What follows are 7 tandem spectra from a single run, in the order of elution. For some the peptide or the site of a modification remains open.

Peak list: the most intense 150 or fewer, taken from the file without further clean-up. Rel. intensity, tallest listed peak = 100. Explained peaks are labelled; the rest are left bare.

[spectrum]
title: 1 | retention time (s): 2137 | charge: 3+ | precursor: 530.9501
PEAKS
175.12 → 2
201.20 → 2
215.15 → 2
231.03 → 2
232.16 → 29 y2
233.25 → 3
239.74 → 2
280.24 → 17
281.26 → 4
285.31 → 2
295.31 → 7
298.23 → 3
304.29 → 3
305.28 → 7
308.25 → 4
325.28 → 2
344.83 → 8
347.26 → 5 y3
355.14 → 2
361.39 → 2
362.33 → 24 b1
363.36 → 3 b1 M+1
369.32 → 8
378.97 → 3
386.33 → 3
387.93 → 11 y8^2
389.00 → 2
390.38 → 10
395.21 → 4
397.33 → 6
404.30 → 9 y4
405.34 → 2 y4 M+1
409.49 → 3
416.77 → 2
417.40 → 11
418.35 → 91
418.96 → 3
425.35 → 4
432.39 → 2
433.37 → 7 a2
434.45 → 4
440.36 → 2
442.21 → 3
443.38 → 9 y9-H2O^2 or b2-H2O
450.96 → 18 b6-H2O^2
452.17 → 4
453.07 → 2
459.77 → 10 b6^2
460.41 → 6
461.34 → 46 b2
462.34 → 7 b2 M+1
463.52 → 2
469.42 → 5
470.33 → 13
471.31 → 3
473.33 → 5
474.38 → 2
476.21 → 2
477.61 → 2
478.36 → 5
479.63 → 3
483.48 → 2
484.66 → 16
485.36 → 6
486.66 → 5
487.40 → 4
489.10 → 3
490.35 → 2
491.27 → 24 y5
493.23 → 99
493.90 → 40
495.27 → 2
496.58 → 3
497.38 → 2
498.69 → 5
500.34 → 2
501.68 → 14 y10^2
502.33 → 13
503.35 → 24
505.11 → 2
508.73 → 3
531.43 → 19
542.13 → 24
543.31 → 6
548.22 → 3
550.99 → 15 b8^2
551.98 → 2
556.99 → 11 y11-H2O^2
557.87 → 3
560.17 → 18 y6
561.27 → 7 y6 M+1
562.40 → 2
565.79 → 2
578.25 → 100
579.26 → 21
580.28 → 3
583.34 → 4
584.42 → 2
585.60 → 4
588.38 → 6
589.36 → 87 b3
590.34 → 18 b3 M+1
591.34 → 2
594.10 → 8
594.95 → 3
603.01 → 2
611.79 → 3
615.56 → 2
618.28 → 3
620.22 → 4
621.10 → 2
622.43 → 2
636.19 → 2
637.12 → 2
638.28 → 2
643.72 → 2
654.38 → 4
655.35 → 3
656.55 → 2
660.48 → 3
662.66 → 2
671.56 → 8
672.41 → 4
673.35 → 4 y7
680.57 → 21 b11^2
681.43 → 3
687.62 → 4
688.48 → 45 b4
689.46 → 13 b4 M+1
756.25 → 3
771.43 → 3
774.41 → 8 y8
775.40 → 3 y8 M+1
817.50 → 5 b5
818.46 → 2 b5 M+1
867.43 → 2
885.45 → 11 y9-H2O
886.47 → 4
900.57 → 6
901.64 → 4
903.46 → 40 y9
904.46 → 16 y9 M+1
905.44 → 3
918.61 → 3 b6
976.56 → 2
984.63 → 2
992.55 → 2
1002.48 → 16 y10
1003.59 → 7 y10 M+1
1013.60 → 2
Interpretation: (itraq8)-GVQVETIS(-h2o)SGDGR
Match probability: 0.75
Could also be: (itraq8)-GVQVET(-h2o)ISSGDGR (prob. 0.05)
Same sequence; the site is what is uncertain.
Observed mass: 1589.828 Da

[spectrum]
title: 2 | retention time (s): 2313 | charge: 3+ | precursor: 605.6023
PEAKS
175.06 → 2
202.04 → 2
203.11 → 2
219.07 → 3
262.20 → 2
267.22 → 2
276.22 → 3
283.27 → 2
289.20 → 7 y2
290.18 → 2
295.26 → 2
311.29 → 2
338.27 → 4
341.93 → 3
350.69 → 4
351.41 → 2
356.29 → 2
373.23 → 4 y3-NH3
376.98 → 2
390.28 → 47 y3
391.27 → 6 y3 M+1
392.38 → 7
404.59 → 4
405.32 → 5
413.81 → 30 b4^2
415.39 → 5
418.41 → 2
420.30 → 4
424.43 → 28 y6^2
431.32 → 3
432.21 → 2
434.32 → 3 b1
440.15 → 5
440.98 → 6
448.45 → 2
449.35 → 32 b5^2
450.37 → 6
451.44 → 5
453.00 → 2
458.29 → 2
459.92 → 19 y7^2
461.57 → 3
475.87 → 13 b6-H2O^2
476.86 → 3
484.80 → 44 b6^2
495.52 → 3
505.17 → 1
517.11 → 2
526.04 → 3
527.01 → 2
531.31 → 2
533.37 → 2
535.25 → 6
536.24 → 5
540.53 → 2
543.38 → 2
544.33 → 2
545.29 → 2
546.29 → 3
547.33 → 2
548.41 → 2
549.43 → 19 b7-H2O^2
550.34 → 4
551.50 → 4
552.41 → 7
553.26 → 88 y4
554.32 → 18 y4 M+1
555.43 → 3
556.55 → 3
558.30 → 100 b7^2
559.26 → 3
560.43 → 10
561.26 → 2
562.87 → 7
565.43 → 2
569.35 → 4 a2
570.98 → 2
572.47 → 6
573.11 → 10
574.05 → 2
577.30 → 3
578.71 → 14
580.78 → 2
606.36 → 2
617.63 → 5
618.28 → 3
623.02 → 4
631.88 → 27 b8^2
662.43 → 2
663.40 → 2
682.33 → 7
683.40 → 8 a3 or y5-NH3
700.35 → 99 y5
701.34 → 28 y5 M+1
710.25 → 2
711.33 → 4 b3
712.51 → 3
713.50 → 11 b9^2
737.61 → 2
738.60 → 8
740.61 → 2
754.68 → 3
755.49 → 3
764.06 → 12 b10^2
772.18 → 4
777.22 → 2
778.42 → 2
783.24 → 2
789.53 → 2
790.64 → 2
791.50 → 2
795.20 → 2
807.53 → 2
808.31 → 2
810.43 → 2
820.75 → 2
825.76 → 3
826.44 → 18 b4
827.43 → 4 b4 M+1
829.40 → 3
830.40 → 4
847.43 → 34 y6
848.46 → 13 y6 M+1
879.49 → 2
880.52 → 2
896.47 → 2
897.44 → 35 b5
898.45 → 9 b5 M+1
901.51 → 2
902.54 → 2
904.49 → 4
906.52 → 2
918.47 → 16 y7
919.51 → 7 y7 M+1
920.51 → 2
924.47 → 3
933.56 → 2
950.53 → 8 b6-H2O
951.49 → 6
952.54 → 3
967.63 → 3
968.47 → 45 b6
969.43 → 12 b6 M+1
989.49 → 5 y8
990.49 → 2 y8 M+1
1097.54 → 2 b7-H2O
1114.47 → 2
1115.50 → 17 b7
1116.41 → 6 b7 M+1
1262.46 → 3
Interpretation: (itraq8)-EM(diox)NDAAM(ox)FYTNR
Match probability: 0.85
Chemical formula: C68[13C]7H115N20[15N]O27S2 | Observed mass: 1813.785 Da

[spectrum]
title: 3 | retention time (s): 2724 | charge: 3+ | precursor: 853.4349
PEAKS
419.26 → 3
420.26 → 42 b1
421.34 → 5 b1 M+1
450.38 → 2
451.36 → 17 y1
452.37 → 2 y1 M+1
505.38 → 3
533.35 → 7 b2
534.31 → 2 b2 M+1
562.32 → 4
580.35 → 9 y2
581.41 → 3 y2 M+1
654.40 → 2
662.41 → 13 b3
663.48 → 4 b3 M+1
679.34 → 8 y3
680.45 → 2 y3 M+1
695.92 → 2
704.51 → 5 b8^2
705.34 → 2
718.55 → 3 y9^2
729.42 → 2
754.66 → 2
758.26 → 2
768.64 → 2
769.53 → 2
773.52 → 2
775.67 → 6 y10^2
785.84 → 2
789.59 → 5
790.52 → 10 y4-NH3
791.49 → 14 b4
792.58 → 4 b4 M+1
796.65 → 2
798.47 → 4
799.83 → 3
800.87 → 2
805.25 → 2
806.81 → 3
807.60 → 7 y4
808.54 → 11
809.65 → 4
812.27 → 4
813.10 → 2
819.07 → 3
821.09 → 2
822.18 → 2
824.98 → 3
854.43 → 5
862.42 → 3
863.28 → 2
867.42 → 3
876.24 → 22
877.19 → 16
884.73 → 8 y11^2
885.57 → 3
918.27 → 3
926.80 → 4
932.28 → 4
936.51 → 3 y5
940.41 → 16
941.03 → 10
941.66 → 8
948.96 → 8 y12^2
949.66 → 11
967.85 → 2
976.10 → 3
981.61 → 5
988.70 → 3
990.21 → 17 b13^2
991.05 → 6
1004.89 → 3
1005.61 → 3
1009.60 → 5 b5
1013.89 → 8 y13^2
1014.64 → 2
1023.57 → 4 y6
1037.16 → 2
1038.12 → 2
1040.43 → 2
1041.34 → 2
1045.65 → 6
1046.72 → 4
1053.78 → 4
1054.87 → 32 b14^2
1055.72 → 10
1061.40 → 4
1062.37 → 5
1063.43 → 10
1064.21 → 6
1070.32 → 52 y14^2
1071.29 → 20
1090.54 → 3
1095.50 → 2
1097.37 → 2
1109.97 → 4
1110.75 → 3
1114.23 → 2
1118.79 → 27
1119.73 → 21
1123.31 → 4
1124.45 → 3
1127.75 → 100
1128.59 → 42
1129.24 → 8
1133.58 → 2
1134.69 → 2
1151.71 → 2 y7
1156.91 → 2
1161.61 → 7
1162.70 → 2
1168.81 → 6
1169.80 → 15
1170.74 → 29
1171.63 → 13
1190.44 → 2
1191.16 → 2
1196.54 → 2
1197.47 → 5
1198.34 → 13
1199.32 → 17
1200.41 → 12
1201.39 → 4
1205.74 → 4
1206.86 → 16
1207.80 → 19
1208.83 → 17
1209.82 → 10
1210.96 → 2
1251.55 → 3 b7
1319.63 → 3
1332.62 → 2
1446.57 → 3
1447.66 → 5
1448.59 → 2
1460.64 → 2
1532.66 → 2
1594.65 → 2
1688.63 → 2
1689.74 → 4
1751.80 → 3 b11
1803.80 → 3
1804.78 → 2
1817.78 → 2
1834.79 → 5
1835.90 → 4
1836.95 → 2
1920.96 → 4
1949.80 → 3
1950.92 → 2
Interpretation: (itraq8)-DLEEW(diox)NQRQSEQVEK(itraq8)
Match probability: 0.90
Chemical formula: C94[13C]14H172N30[15N]2O39 | Observed mass: 2557.283 Da

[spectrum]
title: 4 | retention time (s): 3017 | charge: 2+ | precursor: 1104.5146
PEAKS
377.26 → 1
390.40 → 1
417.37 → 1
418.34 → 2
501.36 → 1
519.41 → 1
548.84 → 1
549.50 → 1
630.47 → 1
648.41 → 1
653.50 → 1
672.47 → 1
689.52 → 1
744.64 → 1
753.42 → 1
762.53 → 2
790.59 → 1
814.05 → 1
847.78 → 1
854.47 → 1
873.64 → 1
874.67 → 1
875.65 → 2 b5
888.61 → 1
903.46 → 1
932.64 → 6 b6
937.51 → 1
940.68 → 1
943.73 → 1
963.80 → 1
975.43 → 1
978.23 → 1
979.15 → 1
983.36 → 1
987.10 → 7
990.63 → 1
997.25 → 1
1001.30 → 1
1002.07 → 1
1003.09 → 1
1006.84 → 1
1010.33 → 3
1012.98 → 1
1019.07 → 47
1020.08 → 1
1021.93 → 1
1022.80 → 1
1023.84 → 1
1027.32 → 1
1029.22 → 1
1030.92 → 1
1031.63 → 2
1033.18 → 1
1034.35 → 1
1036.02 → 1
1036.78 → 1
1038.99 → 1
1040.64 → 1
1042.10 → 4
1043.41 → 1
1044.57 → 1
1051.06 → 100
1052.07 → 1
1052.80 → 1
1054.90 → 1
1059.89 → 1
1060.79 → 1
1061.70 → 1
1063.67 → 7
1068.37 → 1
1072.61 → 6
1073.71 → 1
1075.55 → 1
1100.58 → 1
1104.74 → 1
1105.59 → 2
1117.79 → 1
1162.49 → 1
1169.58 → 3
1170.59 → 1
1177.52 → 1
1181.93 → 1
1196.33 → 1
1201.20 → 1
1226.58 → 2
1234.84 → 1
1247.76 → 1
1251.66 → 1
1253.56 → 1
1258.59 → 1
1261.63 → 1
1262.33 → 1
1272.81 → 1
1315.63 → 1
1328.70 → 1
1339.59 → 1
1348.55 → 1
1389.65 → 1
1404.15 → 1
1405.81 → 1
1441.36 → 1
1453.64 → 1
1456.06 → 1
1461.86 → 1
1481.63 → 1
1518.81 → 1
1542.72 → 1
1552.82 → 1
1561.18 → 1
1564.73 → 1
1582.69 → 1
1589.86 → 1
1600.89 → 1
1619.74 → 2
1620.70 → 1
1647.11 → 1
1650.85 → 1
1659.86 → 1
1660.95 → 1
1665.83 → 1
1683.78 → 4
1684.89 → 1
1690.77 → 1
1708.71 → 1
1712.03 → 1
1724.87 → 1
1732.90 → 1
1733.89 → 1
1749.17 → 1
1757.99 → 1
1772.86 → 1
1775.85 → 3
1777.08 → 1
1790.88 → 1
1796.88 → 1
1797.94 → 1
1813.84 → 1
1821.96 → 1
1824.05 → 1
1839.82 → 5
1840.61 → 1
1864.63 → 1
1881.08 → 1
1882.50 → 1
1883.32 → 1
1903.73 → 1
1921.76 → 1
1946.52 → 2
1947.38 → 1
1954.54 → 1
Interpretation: (itraq8)-ITENIGC(cam)VM(diox)TGM(ox)TADSR
Match probability: 0.35
Observed mass: 2207.015 Da

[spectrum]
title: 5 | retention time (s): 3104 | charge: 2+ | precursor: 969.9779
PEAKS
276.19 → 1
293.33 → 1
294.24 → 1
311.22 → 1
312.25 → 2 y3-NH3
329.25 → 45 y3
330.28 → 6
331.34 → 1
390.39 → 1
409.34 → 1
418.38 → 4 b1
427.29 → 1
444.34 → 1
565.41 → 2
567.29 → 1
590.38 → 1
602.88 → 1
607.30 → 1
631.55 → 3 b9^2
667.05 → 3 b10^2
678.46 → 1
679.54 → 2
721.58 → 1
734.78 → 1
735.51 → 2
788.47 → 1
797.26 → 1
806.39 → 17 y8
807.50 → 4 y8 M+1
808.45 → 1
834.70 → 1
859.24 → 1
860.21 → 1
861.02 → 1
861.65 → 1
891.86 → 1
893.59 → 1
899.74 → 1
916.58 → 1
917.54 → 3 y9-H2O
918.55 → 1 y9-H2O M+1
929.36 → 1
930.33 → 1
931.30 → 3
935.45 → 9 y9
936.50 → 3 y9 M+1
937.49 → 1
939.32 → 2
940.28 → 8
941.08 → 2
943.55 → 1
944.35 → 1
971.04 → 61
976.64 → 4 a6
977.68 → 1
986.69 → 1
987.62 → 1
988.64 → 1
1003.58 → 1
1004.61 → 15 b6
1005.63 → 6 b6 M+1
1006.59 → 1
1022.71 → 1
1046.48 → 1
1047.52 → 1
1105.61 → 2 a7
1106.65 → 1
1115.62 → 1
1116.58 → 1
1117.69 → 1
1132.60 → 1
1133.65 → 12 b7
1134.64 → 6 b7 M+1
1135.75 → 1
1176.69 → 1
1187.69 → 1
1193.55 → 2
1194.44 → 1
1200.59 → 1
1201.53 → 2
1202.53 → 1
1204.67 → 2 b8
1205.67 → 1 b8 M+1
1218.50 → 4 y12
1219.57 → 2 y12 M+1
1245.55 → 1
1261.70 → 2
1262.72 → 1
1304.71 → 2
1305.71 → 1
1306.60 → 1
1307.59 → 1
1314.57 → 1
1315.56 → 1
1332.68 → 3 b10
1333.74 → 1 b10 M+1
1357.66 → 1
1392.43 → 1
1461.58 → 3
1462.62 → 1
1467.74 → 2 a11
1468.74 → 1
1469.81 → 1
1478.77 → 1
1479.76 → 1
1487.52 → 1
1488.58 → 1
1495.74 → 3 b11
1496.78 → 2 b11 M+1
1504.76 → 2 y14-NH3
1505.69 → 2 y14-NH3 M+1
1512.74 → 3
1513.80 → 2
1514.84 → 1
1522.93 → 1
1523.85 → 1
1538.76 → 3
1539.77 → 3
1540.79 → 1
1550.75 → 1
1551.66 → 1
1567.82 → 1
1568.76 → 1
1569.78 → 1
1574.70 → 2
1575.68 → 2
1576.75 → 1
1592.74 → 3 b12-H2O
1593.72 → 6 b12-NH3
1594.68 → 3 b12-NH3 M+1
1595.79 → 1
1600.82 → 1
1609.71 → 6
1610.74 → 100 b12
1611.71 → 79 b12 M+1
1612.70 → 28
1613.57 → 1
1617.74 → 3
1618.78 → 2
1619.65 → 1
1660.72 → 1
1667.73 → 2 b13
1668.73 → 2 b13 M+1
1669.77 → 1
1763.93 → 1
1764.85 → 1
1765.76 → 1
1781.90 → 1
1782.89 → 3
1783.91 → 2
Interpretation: (itraq8)-IFRD(-h2o)GEEAGAYDGPR
Match probability: 0.60
Could also be: (itraq8)-IFRDGE(-h2o)EAGAYDGPR (prob. 0.30)
Same sequence; the site is what is uncertain.
Observed mass: 1937.941 Da

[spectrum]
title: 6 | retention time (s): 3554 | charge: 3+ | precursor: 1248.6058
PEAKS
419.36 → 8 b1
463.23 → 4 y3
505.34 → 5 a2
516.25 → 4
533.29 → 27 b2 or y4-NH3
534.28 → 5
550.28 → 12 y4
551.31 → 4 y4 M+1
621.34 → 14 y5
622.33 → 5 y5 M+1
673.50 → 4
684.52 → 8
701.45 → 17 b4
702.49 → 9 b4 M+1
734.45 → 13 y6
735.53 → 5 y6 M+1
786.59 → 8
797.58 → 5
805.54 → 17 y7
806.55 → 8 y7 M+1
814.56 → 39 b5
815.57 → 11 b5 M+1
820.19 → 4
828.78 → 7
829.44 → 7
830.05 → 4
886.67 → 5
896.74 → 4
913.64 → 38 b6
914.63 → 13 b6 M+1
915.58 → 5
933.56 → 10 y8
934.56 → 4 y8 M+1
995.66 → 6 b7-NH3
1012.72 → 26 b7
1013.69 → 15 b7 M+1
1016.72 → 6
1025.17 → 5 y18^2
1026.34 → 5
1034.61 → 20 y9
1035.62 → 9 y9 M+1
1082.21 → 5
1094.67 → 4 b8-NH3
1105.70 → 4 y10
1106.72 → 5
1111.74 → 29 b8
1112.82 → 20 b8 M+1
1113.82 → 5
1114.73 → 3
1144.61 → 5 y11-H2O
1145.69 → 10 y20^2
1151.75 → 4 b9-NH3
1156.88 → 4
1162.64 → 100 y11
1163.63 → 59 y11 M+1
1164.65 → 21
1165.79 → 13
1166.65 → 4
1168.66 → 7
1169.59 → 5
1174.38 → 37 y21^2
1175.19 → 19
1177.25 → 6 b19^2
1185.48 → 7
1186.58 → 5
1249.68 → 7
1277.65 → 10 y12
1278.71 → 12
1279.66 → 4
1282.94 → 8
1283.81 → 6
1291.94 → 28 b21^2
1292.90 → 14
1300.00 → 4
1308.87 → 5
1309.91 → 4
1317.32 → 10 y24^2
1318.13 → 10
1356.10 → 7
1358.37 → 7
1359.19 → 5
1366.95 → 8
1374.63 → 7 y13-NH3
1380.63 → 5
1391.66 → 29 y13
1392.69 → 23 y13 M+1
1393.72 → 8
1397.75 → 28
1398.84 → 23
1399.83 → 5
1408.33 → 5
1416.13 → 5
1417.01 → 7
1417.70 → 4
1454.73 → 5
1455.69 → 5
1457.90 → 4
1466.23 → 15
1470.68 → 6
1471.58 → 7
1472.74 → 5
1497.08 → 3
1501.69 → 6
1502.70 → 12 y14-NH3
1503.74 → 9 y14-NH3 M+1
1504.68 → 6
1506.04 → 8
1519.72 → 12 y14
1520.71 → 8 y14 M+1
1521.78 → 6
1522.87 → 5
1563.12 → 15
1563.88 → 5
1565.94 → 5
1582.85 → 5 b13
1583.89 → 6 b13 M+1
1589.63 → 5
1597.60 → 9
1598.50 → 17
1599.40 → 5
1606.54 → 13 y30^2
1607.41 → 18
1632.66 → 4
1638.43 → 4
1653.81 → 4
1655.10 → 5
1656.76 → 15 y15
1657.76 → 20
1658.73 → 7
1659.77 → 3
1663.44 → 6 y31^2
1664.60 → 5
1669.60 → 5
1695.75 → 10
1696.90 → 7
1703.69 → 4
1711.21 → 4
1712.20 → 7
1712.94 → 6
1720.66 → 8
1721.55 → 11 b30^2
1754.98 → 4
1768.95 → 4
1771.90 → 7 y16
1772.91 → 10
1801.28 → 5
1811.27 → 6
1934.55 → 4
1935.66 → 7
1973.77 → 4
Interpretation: (itraq8)-NNPAIVVVGNN(deam)GQINYDHQNDGATQALASC(cam)QR
Match probability: 0.95
Could also be: (itraq8)-NNPAIVVVGN(deam)NGQINYDHQNDGATQALASC(cam)QR (prob. 0.05)
Same sequence; the site is what is uncertain.
Chemical formula: C148[13C]7H247N50[15N]O55S | Observed mass: 3742.796 Da

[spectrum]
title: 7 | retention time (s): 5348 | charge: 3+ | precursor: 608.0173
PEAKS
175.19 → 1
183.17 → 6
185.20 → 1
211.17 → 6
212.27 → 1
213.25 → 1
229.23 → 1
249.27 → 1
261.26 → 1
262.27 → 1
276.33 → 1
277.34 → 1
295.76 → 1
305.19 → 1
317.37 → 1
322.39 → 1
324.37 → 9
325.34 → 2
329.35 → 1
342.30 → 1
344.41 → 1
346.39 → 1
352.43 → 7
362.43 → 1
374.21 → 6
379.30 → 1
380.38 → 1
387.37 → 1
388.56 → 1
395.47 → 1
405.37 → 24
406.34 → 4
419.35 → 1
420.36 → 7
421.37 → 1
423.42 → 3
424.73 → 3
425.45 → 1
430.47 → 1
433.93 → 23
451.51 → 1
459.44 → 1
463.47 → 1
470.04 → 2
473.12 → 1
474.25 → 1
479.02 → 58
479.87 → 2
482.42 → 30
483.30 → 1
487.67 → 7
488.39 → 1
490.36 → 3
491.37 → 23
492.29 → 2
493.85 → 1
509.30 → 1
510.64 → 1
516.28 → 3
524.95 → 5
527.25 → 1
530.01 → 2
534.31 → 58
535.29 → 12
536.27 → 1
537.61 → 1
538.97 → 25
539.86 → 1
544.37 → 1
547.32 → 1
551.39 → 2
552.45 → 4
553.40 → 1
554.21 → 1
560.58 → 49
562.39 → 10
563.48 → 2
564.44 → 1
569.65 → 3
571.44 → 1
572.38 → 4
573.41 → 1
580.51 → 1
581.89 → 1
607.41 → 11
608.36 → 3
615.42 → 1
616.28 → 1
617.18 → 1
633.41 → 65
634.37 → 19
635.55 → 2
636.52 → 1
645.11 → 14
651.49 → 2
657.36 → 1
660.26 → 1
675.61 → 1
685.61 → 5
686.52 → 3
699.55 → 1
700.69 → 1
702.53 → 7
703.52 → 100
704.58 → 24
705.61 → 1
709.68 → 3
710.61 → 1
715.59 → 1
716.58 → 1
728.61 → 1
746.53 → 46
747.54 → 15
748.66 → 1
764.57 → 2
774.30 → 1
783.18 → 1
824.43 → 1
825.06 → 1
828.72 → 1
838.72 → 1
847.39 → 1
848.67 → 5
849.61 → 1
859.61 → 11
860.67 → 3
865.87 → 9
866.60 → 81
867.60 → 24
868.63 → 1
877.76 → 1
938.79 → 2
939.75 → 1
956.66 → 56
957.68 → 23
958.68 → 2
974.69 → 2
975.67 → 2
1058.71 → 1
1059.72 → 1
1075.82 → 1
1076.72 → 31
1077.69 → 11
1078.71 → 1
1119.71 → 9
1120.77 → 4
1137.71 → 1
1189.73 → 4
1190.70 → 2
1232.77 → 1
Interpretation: unknown
Observed mass: 1821.030 Da

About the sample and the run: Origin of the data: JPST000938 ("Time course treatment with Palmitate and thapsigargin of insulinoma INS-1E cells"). Species sampled: Rattus rattus. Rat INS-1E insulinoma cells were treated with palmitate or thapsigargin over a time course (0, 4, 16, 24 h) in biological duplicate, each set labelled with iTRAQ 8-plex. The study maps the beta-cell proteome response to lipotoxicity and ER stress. Sample conditions: material: INS-1E insulinoma cells; strain: INS-1E. Proteins were digested with trypsin. Spectra from LTQ Orbitrap Velos, fragmentation method CID. Fragment m/z values are accurate only to about 0.5.